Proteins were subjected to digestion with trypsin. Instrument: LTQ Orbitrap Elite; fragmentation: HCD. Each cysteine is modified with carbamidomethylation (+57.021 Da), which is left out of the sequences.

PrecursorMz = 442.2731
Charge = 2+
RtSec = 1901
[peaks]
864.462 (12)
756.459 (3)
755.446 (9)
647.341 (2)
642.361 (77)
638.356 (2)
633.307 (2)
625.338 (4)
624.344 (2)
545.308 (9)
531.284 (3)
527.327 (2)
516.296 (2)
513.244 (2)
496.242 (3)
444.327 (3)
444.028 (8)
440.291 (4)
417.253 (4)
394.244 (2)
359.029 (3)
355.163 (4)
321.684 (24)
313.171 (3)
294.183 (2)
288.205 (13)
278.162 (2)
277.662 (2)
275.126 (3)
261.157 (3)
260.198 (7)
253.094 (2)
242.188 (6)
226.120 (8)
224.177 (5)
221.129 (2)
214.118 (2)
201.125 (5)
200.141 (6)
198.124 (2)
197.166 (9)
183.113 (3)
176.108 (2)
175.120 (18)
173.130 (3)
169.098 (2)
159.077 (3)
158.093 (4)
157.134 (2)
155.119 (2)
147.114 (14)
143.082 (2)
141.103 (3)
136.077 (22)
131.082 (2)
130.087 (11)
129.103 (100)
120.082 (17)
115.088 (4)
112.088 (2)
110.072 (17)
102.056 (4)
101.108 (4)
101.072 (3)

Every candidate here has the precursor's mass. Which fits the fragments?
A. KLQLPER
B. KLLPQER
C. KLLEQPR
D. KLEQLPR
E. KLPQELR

Answer: E
A count of matched b and y ions gives 5 for A, 5 for B, 5 for C, 5 for D and 7 for E.

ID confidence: very strong
Explained peaks: 642.361 is y5 | 321.684 is y5²⁺ | 175.120 is y1 | 288.205 is y2 | 545.308 is y4 | 755.446 is y6 | 242.188 is b2 | 224.177 is b2-H2O | 158.093 is y1-NH3 | 102.056 is imm. E | 625.338 is y5-NH3 | 355.163 is PQE internal | 101.108 is a1 | 101.072 is imm. Q | 313.171 is y5-NH3²⁺ | 112.088 is imm. R-NH3 | 624.344 is y5-H2O